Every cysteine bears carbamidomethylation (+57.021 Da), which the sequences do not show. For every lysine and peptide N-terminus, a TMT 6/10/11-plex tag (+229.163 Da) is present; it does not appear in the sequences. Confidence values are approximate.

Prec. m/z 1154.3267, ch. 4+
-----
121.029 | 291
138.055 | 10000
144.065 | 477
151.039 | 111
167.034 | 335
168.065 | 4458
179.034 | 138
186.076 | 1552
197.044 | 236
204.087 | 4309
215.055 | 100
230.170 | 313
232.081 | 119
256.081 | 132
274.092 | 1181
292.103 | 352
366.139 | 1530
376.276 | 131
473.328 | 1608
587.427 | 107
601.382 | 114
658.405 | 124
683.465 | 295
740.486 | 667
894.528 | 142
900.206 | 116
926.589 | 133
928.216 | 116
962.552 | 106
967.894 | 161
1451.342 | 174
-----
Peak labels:
138.055: HexNAc fragment
144.065: HexNAc fragment
168.065: HexNAc-2H2O
186.076: HexNAc-H2O
204.087: HexNAc
230.170: cleaved tag
274.092: NeuAc-H2O
292.103: NeuAc
366.139: HexHexNAc
376.276: y1
473.328: y2
587.427: b1
601.382: b6(2+)
658.405: b7(2+)
683.465: y4
740.486: y5
900.206: Y0(3+)
926.589: y7
967.894: Y1(3+)
1451.342: Y1(2+)
Rank 1: KLHINHNN[Glycan:HexNAc4Hex5NeuAc1]LTESVGPLPK picked at isotope +2 - 90%
Explained intensity: 94%
Bond coverage: 8 of 17
Protein: Lumican (LUM, P51884)
Protein positions: 120-137
Protein's organism: Homo sapiens
Neutral mass: 4613.278 Da (M+2 peak)
Residues the ladder does not order: L2-H6, N8-E11, S12-V13, P15-L16

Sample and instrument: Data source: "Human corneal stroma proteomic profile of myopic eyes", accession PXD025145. Species: Homo sapiens. The digestion used trypsin. Instrument = Q Exactive; fragmentation = HCD.